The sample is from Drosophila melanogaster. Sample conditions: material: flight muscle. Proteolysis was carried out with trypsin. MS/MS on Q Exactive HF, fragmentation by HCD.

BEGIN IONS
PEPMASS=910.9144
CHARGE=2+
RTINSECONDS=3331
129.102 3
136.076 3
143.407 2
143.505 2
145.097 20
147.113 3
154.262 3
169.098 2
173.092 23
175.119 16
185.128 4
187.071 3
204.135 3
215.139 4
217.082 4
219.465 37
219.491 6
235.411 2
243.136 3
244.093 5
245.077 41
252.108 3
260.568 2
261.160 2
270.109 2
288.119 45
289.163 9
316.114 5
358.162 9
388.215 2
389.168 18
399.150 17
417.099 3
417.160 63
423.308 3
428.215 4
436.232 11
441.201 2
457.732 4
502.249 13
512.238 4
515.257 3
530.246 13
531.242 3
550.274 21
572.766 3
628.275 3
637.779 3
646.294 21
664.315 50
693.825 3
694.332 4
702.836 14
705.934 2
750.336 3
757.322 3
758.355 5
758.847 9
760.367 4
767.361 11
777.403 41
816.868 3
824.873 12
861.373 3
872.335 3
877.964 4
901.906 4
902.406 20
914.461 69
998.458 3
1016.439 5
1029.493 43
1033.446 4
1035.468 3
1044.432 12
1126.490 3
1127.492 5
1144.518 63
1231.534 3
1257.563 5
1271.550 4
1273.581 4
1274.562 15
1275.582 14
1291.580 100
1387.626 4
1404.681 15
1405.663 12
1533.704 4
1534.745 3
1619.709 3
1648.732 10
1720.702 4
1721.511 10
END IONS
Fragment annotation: y1 +R = 175.119, y2 +N = 289.163, y3 +F = 436.232, y4 +N = 550.274, y5 +N = 664.315, y6 +L = 777.403, y7 +H = 914.461, y7 2+ = 457.732, y8 +D = 1029.493, y8 2+ = 515.257, y9 +D = 1144.518, y9 2+ = 572.766, y10 +F = 1291.580, y10 2+ = 646.294, y11 +I = 1404.681, y11 2+ = 702.836, y12 +E = 1533.704, y12 2+ = 767.361, y13 +D = 1648.732, y13 2+ = 824.873, b2 +TA = 173.092, b3 +D = 288.119, b4 +E = 417.160, b5 +I = 530.246, b9 = 1044.432, b11 +LN = 1271.550, y6-NH3 = 760.367, y9-H2O = 1126.490, y9-NH3 = 1127.492, y10-H2O = 1273.581, y10-NH3 = 1274.562, y10-NH3 2+ = 637.779, y11-NH3 = 1387.626, y11-H2O 2+ = 693.825, y11-NH3 2+ = 694.332, y12-H2O 2+ = 758.355, y12-NH3 2+ = 758.847, b3-H2O = 270.109, b4-H2O = 399.150, b5-H2O = 512.238, a2 = 145.097, a4 = 389.168, a5 = 502.249, a9 = 1016.439, p-H2O 2+ = 901.906, p-NH3 2+ = 902.406, int(AD) = 187.071, int(EI-CO) = 215.139, int(DE-CO) = 217.082, int(EI) = 243.136, int(DE) = 245.077, int(IF) = 261.160, int(ADE) = 316.114, int(DEI) = 358.162
What it could be:
  TADEIFDDHLNNFNR 0.99
Modifications: none | Calculated mass: 1819.8125 Da | Share of listed intensity explained: 83% | Bond coverage: 13 of 14 | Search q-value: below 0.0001 | Taxon: Drosophila melanogaster | Observed mass: 1819.814 Da | Residues whose order the peaks leave open: T1-A2